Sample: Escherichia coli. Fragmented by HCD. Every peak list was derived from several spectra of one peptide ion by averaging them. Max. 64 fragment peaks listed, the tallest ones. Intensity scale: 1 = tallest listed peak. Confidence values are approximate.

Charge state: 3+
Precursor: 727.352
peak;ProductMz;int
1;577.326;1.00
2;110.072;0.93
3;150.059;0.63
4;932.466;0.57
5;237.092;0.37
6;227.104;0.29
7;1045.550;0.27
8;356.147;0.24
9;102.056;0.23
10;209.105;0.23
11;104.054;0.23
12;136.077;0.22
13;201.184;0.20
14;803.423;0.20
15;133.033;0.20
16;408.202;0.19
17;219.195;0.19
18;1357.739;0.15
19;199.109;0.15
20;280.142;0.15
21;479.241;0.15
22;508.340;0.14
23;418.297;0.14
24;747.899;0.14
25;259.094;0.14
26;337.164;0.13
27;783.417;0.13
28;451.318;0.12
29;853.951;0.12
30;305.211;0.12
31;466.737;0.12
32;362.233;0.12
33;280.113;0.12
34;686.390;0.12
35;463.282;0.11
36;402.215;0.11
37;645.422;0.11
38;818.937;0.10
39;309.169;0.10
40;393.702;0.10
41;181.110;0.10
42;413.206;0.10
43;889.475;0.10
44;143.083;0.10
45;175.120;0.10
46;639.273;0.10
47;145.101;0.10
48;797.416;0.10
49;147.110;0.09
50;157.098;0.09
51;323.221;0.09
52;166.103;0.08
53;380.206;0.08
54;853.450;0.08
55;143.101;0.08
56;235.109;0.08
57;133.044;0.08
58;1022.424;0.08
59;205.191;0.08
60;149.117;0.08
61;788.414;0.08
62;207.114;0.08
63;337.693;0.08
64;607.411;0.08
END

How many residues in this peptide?
Number of residues: 18.

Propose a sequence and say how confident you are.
{"[iTRAQ8plex]-GTNPEELIGAAHAAC[Carbamidomethyl]FSM": "99%"}

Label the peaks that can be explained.
577.326 b3 | 110.072 H immonium | 150.059 y1 | 932.466 b6 | 237.092 y2 | 227.104 PE internal | 1045.550 b7 | 356.147 PEE internal | 102.056 E immonium | 209.105 AH internal | 104.054 M immonium | 803.423 b5 | 1357.739 b11 | 199.109 PE-28 internal | 280.142 AAH internal | 747.899 b12^2 | 259.094 EE internal | 337.164 GAAH internal | 783.417 b13^2 | 305.211 tag ion | 362.233 b1 | 463.282 b2 | 818.937 b14^2 | 181.110 AH-28 internal | 143.083 AA internal | 235.109 FS internal | 133.044 C(cam) immonium | 1022.424 y10 | 207.114 FS-28 internal

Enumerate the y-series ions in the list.
y1, y2 and y10.